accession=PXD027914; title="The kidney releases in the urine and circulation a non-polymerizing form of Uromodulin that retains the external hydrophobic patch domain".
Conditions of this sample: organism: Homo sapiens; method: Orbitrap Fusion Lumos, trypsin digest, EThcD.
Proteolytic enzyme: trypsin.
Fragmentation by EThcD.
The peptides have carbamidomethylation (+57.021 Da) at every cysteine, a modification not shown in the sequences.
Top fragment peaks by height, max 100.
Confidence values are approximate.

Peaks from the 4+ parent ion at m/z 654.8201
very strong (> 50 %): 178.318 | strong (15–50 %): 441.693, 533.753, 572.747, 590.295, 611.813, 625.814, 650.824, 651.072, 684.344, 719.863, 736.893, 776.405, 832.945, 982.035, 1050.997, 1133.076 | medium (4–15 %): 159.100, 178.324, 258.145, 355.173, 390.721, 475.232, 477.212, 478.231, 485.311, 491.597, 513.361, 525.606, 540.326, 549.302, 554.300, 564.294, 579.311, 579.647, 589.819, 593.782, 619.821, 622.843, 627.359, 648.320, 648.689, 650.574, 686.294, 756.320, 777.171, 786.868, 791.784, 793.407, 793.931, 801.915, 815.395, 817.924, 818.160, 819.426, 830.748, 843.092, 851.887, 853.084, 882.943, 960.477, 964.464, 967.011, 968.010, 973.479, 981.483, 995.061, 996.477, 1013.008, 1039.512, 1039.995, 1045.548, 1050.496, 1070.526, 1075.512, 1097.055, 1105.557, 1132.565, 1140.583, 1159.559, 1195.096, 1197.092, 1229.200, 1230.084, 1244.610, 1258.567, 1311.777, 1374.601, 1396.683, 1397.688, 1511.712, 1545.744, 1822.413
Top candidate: HHWDYLYEPDAKELLDGLM(ox)VR [high]
Precursor error: +1.3 ppm | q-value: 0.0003 | Order taken from the database: H1-W3, A11-K12, E13-L15, D16-G17, L18-V20
Labelled peaks: 572.75 is b(8)++, 1051.00 is c(17)++ M+1, 736.89 is y(13)++, 786.87 is c(12)++, 478.23 is c(3)+, 1230.08 is c(20)++, 1050.50 is c(17)++, 1258.57 is c(9)+, 1070.53 is z(18)++, 964.46 is c(15)++, 491.60 is y(13)+++, 1045.55 is z(9)+, 793.41 is z(14)++, 756.32 is c(5)+, 1013.01 is z(17)++, 622.84 is z(11)++, 882.94 is y(15)++, 159.10 is z(1)+